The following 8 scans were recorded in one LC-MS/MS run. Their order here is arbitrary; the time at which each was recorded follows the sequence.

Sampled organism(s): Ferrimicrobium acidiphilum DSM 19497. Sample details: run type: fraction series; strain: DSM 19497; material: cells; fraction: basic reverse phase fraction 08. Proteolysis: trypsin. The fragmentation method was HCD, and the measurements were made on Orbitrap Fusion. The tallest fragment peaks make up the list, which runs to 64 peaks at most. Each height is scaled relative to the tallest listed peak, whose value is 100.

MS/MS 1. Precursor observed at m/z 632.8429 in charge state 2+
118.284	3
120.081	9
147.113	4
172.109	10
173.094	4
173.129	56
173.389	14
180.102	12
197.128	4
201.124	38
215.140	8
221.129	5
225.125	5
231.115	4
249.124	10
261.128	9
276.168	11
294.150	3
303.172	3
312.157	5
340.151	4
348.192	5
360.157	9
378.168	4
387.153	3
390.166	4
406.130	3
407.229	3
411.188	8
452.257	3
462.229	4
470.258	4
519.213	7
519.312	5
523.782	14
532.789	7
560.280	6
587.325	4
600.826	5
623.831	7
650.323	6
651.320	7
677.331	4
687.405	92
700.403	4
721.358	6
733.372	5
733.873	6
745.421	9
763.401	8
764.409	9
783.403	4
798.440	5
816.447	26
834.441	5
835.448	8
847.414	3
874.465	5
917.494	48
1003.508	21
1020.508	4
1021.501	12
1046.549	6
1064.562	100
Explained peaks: 147.113 y1 | 519.312 y5 | 687.405 y7 | 816.447 y8 | 917.494 y9 | 1064.562 y10 | 532.789 y10^2+ | 201.124 b2 | 348.192 b3 | 798.440 y8-18 | 1046.549 y10-18 | 523.782 y10-18^2+ | 173.129 a2 | 197.128 internal-TL-18 | 215.140 internal-TL | 221.129 internal-FT-28 | 249.124 internal-FT | 360.157 internal-FTE-18 | 378.168 internal-FTE | 470.258 internal-PASTL | 120.081 imm(F)
Top candidate: TVFTEPASTLAK
Reliability: 99%
Other possibilities: none
Probable co-eluting peptide: ELDAAIDQIM[Oxidation]K (2+, m/z 631.82): 294.150 y2 | 650.323 y5 | 763.401 y6 | 834.441 y7 | 1020.508 y9
tR = 28.6 min

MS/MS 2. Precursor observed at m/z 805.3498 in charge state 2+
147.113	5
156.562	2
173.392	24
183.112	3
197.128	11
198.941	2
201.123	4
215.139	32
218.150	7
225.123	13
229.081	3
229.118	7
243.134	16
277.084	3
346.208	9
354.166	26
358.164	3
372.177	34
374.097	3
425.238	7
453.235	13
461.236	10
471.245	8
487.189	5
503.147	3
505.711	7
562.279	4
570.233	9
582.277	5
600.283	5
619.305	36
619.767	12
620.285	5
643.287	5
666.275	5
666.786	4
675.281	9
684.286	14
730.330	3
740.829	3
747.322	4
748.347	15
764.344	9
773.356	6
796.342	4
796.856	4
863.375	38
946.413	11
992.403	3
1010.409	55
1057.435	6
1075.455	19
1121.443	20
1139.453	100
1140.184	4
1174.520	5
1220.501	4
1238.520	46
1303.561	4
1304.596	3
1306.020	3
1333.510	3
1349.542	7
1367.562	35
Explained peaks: 147.113 y1 | 218.150 y2 | 346.208 y3 | 461.236 y4 | 562.279 y5 | 619.305 y6 | 748.347 y7 | 863.375 y8 | 1010.409 y9 | 505.711 y9^2+ | 1139.453 y10 | 570.233 y10^2+ | 1238.520 y11 | 619.767 y11^2+ | 1367.562 y12 | 684.286 y12^2+ | 740.829 y13^2+ | 243.134 b2 | 372.177 b3 | 471.245 b4 | 600.283 b5 | 747.322 b6 | 201.123 y2-17 | 730.330 y7-18 | 946.413 y9-64 | 992.403 y9-18 | 1075.455 y10-64 | 1121.443 y10-18 | 1174.520 y11-64 | 1220.501 y11-18 | 1303.561 y12-64 | 1349.542 y12-18 | 675.281 y12-18^2+ | 225.123 b2-18 | 354.166 b3-18 | 453.235 b4-18 | 582.277 b5-18 | 215.139 a2 | 796.342 p-18^2+ | 229.118 internal-EV | 277.084 internal-EM[Oxidation] | 358.164 internal-EVE
Top candidate: EIEVEM[Oxidation]DEGTDQAK
Reliability: 99%
Other possibilities: none
tR = 20.9 min

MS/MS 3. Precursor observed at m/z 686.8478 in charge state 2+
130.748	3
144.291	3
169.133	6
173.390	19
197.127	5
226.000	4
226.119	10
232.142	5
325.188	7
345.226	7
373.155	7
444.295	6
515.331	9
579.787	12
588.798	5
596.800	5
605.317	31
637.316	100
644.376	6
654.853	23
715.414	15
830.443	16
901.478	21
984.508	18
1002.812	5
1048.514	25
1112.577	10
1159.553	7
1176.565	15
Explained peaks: 232.142 y2 | 345.226 y3 | 444.295 y4 | 515.331 y5 | 644.376 y6 | 715.414 y7 | 830.443 y8 | 901.478 y9 | 1048.514 y10 | 1176.565 y11 | 637.316 y12^2+ | 197.127 b2 | 325.188 b3 | 1112.577 y11-64 | 1159.553 y11-17 | 579.787 y11-18^2+ | 605.317 y12-64^2+ | 169.133 a2 | 654.853 p-64^2+ | 226.119 internal-PQ | 373.155 internal-PQM[Oxidation]
Top candidate: VPQM[Oxidation]ADAEAVLGR
Reliability: 99%
Other possibilities: none
tR = 27.0 min

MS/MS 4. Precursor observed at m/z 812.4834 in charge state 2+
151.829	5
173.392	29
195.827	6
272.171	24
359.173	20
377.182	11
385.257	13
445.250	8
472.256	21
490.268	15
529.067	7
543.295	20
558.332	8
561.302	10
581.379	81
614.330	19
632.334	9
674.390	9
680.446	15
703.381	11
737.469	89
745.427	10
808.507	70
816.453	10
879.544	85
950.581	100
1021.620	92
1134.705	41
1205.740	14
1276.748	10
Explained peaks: 272.171 y2 | 385.257 y3 | 581.379 y5 | 680.446 y6 | 737.469 y7 | 808.507 y8 | 879.544 y9 | 950.581 y10 | 1021.620 y11 | 1134.705 y12 | 1205.740 y13 | 490.268 b5 | 674.390 b7 | 745.427 b8 | 472.256 b5-18 | 377.182 internal-SFAA
Top candidate: LSFAALAAAAGVPVLPR
Reliability: 99%
Other possibilities: none
tR = 45.7 min

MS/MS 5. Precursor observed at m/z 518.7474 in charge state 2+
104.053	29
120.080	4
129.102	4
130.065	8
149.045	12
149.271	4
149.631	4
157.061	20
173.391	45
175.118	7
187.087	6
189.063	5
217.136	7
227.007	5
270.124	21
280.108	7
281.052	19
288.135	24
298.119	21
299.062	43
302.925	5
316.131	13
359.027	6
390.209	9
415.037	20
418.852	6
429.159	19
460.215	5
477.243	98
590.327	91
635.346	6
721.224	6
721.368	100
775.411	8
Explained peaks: 175.118 y1 | 390.209 y3 | 477.243 y4 | 590.327 y5 | 721.368 y6 | 316.131 b2 | 460.215 y4-17 | 298.119 b2-18 | 429.159 b3-18 | 288.135 a2 | 104.053 imm(M)
Top candidate: EWMLSNTR
Reliability: 99%
Other possibilities: none
tR = 28.5 min

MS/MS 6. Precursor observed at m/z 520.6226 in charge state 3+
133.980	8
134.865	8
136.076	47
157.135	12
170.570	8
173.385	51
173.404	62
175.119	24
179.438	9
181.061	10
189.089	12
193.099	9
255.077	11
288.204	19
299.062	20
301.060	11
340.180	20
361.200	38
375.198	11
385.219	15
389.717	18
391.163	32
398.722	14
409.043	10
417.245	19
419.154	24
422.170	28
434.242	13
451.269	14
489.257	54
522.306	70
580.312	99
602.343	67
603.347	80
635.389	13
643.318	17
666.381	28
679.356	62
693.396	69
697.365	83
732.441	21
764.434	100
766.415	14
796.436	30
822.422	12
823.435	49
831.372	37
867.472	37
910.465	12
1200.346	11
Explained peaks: 175.119 y1 | 288.204 y2 | 417.245 y3 | 580.312 y4 | 693.396 y5 | 764.434 y6 | 385.219 b3 | 697.365 b7 | 796.436 b8 | 398.722 b8^2+ | 867.472 b9 | 434.242 b9^2+ | 679.356 b7-18 | 340.180 b7-18^2+ | 389.717 b8-18^2+ | 136.076 imm(Y)
Top candidate: RVEPAGSVALYELR
Reliability: 99%
Other possibilities: none
tR = 29.2 min

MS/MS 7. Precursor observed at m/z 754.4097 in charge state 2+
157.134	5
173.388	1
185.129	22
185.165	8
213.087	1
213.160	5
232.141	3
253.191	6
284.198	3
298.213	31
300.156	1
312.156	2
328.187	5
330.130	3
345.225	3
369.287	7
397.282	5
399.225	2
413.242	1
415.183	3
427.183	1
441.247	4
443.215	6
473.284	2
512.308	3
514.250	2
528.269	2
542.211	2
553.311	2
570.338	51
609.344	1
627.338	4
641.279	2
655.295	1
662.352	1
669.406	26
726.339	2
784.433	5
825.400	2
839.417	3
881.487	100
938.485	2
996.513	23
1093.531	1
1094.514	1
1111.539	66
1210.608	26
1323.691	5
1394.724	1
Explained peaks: 232.141 y2 | 345.225 y3 | 473.284 y5 | 570.338 y6 | 669.406 y7 | 784.433 y8 | 881.487 y9 | 441.247 y9^2+ | 996.513 y10 | 1111.539 y11 | 1210.608 y12 | 1323.691 y13 | 662.352 y13^2+ | 1394.724 y14 | 185.129 b2 | 298.213 b3 | 397.282 b4 | 512.308 b5 | 627.338 b6 | 839.417 b8 | 938.485 b9 | 553.311 y6-17 | 1093.531 y11-18 | 1094.514 y11-17 | 157.134 a2 | 369.287 a4 | 185.165 internal-LV-28 | 213.087 internal-DP | 213.160 internal-LV | 284.198 internal-ALV | 312.156 internal-PDV | 328.187 internal-LVD | 330.130 internal-VDD | 399.225 internal-ALVD | 427.183 internal-VDDP | 443.215 internal-LVDD
Top candidate: LALVDDPDVPGALGR
Reliability: 99%
Other possibilities: none
tR = 34.5 min

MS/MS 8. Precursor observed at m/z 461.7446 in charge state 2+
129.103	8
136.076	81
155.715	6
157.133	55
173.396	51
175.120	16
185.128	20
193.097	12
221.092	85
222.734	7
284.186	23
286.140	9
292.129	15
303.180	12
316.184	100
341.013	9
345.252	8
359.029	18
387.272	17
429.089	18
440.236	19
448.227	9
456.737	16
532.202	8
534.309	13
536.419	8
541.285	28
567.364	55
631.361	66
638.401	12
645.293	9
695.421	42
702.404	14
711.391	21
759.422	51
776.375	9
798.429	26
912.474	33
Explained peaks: 175.120 y1 | 387.272 y3 | 534.309 y4 | 631.361 y5 | 316.184 y5^2+ | 702.404 y6 | 759.422 y7 | 221.092 b2 | 292.129 b3 | 567.364 y5-64 | 284.186 y5-64^2+ | 638.401 y6-64 | 695.421 y7-64 | 193.097 a2 | 136.076 imm(Y)
Top candidate: YGAPM[Oxidation]VIR
Reliability: 99%
Other possibilities: none
tR = 23.2 min